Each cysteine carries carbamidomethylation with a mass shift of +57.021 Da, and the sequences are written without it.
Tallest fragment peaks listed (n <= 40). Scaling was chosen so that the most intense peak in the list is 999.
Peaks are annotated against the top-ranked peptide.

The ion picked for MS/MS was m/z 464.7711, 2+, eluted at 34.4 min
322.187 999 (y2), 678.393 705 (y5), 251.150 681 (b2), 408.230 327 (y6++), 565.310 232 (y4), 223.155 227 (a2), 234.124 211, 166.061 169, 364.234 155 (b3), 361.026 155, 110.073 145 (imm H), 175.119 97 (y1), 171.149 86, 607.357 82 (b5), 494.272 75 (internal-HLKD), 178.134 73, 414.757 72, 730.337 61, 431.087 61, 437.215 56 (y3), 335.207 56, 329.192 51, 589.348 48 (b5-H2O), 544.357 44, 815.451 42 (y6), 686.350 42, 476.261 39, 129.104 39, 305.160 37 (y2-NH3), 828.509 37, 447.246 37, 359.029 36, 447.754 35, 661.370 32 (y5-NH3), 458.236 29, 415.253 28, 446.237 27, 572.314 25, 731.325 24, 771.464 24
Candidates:
1. LHLKDFR: secure, 99%
Modified residues: none; Elemental formula: C43H69N13O10; Theoretical neutral mass: 927.5290 Da; Protein: Transmembrane protein 51 (TMEM51, Q9NW97); Organism: Homo sapiens

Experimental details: Sample species: Homo sapiens. Digested with trypsin. How were the ions fragmented? By HCD.